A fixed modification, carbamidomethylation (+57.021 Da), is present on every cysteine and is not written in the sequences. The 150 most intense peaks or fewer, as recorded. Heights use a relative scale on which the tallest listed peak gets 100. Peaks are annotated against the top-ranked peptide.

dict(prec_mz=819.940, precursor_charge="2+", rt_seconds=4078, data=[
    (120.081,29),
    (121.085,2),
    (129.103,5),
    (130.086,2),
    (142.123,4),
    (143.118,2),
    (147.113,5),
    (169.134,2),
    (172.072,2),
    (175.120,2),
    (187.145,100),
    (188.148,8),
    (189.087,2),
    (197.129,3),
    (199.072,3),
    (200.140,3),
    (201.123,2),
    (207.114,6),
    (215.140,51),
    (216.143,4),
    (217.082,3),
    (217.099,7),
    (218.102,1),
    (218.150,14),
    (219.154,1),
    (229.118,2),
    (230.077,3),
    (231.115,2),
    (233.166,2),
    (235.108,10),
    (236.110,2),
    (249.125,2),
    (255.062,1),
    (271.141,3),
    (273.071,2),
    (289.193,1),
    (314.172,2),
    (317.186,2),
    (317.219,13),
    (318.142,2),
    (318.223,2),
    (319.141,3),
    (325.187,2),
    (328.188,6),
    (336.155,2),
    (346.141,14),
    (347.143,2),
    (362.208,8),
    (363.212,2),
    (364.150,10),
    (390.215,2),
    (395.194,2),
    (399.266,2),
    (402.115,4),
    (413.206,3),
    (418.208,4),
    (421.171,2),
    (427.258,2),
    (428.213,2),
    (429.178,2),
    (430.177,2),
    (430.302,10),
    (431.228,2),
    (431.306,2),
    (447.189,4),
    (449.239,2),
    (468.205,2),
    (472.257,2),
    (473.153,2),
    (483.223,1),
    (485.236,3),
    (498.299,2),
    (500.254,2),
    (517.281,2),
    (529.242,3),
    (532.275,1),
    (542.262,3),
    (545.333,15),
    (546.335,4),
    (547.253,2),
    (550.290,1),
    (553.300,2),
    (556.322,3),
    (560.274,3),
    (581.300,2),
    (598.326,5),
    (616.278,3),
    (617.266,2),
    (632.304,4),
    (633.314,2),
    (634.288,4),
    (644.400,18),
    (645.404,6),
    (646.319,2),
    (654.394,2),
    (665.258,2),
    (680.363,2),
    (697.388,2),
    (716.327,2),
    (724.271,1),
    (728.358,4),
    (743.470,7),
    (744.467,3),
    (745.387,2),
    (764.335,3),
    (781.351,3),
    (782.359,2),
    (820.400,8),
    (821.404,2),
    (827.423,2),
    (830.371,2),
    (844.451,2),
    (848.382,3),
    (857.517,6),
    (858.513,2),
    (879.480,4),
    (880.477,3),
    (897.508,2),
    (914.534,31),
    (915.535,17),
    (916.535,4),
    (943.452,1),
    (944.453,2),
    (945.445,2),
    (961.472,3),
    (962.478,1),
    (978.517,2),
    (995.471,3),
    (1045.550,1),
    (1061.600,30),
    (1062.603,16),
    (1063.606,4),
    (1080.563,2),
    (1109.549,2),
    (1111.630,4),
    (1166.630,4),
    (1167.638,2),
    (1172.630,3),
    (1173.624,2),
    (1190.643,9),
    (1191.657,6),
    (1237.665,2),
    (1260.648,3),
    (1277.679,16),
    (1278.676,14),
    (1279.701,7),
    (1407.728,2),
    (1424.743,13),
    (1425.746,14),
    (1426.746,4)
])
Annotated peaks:
- imm. F, 120.08
- imm. F isotope, 121.09
- y1-18, 129.10
- y1-17, 130.09
- y1, 147.11
- internal GN, 172.07
- a2, 187.15
- a2 isotope, 188.15
- internal SE-28, 189.09
- b2-18, 197.13
- internal SE-18, 199.07
- y2-18, 200.14
- y2-17, 201.12
- internal FS-28, 207.11
- b2, 215.14
- b2 isotope, 216.14
- internal SE, 217.08
- internal FS-18, 217.10
- internal FS-18 isotope, 218.10
- y2, 218.15
- y2 isotope, 219.15
- internal DI, 229.12
- internal FS, 235.11
- internal FS isotope, 236.11
- internal GNV, 271.14
- internal VVD, 314.17
- y3, 317.22
- y3 isotope, 318.22
- internal FGN, 319.14
- internal VDI, 328.19
- internal FSE-18, 346.14
- internal FSE-18 isotope, 347.14
- b3, 362.21
- b3 isotope, 363.21
- internal FSE, 364.15
- internal FGNV, 418.21
- internal SEFG, 421.17
- internal VVDI, 427.26
- internal NVVD, 428.21
- y4, 430.30
- b4-18, 431.23
- y4 isotope, 431.31
- b4, 449.24
- y5, 545.33
- y5 isotope, 546.34
- b5-18, 560.27
- y6, 644.40
- y6 isotope, 645.40
- y7, 743.47
- y7 isotope, 744.47
- y8, 857.52
- y8 isotope, 858.51
- y9-17, 897.51
- y9, 914.53
- y9 isotope, 915.54
- y9 2nd isotope, 916.54
- y10, 1061.60
- y10 isotope, 1062.60
- y10 2nd isotope, 1063.61
- y11-18, 1172.63
- y11-18 isotope, 1173.62
- y11, 1190.64
- y11 isotope, 1191.66
- y12-17, 1260.65
- y12, 1277.68
- y12 isotope, 1278.68
- y13-17, 1407.73
- y13, 1424.74
- y13 isotope, 1425.75
- y13 2nd isotope, 1426.75
Match: TIFSEFGNVVDIVAK, very high
Modified residues: none
Share of listed intensity explained: 76%
Cleavages seen: 13 of 14
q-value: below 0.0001
From protein: RRM domain-containing protein (FUG_LOCUS72768, A0A2H3GEQ5)
Measured neutral mass: 1637.865 Da

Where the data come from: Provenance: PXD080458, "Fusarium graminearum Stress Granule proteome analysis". Sample from Fusarium graminearum. The sample: extract: stress granule-enriched fraction. Enzyme used for proteolysis: trypsin. Which instrument? Q Exactive.